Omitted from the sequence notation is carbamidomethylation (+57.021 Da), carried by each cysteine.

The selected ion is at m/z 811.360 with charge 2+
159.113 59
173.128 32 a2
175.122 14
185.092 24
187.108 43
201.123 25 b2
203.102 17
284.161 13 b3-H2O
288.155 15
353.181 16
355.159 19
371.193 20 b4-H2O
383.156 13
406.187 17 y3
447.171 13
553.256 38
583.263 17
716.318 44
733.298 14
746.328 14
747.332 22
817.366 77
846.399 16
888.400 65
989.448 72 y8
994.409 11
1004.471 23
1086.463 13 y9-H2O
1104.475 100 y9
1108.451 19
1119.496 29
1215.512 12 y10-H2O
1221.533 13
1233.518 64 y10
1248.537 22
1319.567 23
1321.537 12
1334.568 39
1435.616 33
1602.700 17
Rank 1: SLTSEDSAVYYCAR [very likely, 90%]
PTMs: only the fixed ones
Calculated monoisotopic mass: 1620.7090 Da
Bonds covered: 5 of 13
Neutral mass: 1620.705 Da

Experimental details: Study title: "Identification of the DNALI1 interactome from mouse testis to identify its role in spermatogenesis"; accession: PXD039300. Source species: Mus musculus. Anti-DNALI1 immunoprecipitation from mouse testis was analysed by LC-MS/MS to identify DNALI1-interacting proteins during spermatogenesis. Testis from Dnali1 knockout mice served as the negative control for the wild-type pull-down. Sample details: material: testis; genotype: wild type; treatment: anti-DNALI1 immunoprecipitation; extract: anti-DNALI1 immunoprecipitate; method: Orbitrap Fusion HCD DDA. Digestion: trypsin. These are deconvoluted peaks, so an ion of higher charge, the precursor included, can appear at its 1+ m/z.